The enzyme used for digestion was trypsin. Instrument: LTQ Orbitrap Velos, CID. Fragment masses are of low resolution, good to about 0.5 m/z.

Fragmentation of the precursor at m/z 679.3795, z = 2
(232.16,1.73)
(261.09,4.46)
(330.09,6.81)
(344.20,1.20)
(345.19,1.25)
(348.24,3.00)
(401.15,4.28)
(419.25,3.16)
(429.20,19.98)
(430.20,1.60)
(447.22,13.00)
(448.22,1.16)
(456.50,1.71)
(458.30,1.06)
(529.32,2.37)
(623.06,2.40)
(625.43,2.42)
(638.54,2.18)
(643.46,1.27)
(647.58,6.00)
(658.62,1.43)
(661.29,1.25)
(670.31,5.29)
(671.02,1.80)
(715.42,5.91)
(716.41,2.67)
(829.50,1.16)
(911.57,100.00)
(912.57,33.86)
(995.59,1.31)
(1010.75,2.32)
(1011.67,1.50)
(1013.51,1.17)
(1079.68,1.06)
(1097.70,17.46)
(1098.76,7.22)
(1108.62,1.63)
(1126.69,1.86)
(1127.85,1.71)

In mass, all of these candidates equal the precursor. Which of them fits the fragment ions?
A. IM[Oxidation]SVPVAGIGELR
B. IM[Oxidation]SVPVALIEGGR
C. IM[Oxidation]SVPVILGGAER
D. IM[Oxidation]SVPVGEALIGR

Answer D: IM[Oxidation]SVPVGEALIGR.

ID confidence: firm
Fragment ions:
911.57 y9
912.57 y9 13C
429.20 b4-18
1097.70 y11
447.22 b4
1098.76 y11 13C
330.09 b3-18
715.42 y7
670.31 prec-18(2+)
261.09 b2
419.25 a4
348.24 b3
716.41 y7 13C
625.43 b6-18
623.06 y12(2+)
529.32 y5
1010.75 y10
1126.69 b11
232.16 y2
1108.62 b11-18
430.20 b4-18 13C
1011.67 y10 13C
995.59 b10-18
448.22 b4 13C
458.30 y4